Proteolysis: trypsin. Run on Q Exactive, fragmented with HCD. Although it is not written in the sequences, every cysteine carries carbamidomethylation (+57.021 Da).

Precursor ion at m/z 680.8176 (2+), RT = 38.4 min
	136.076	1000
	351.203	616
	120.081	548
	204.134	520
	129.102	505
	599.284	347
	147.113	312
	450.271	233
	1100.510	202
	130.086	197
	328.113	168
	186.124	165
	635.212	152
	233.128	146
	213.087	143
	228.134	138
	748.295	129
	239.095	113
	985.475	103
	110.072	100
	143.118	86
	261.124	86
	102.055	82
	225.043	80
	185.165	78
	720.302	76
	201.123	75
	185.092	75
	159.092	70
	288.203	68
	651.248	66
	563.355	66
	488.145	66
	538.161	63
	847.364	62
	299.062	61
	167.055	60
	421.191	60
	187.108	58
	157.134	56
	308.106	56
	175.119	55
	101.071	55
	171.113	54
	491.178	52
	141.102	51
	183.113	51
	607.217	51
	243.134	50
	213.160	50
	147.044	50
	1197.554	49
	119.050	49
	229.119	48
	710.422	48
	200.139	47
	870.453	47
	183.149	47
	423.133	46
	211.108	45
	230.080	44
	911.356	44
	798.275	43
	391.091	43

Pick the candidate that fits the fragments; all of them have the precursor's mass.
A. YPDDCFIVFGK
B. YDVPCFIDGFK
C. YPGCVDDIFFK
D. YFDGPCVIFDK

A; YPDDCFIVFGK. Totals of matched b and y ions: 15 for A, 4 for B, 5 for C and 3 for D.

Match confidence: 99%
Peak identities:
- 147.113: y1
- 204.134: y2
- 351.203: y3
- 450.271: y4
- 563.355: y5
- 710.422: y6
- 870.453: y7
- 985.475: y8
- 1100.510: y9
- 1197.554: y10
- 599.284: y10++
- 261.124: b2
- 491.178: b4
- 798.275: b6
- 911.356: b7
- 129.102: y1-H2O
- 130.086: y1-NH3
- 186.124: y2-H2O
- 187.108: y2-NH3
- 233.128: a2
- 185.092: internal PD-CO
- 185.165: internal IV-CO
- 213.087: internal PD
- 213.160: internal IV
- 308.106: internal CF
- 328.113: internal PDD
- 391.091: internal DDC
- 421.191: internal CFI
- 423.133: internal DCF
- 488.145: internal PDDC
- 538.161: internal DDCF
- 635.212: internal PDDCF
- 748.295: internal PDDCFI
- 120.081: immonium F
- 136.076: immonium Y